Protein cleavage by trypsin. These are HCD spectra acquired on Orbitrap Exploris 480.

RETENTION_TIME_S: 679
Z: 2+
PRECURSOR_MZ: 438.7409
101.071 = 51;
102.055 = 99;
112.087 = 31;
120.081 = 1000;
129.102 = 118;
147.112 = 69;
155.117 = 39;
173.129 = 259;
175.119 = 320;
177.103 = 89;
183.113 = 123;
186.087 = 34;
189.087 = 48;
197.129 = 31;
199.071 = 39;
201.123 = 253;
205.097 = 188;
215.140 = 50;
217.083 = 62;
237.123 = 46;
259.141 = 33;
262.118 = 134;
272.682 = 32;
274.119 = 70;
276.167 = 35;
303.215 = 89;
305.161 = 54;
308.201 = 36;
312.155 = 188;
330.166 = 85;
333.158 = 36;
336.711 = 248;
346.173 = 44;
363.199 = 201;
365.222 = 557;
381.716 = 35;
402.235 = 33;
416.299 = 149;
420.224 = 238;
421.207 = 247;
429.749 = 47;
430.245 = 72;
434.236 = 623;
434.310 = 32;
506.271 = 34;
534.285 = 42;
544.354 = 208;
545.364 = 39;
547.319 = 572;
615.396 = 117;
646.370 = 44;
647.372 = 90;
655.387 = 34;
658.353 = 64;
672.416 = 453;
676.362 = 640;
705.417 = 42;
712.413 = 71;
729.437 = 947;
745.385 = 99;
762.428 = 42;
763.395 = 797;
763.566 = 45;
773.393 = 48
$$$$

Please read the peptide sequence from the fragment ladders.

Charge 2+ and m/z 438.7409 put the neutral mass of the precursor at 875.467 Da.

We read the y series from the C-terminus, starting from water plus a proton (19.018):
y1 175.119: +156.101 = R
y2 276.167: +101.048 = T
y3 363.199: +87.032 = S
y4 434.236: +71.037 = A
y5 547.319: +113.083 = L/I
y6 676.362: +129.043 = E
y7 763.395: +87.033 = S
From the last y ion to the whole peptide (MH+): 113.08 = L/I

b ions read from the N-terminal end; the starting point is a proton (1.007):
b2 201.123: +200.116 = a gap consistent with L/I + S, or T + V
b3 330.166: +129.043 = E

The match is the peptide LSEIASTR. Its calculated mass is 875.471 Da. Note that the steps do not separate L from I.

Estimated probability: 90%
Assignments:
102.055,imm. E
112.087,imm. R-NH3
173.129,a2
175.119,y1
183.113,b2-H2O
189.087,internal-ST
199.071,internal-SE-H2O
201.123,b2
217.083,internal-SE
259.141,y2-NH3
276.167,y2
312.155,b3-H2O
330.166,b3
346.173,y3-NH3
363.199,y3
434.236,y4
547.319,y5
658.353,y6-H2O
676.362,y6
745.385,y7-H2O
763.395,y7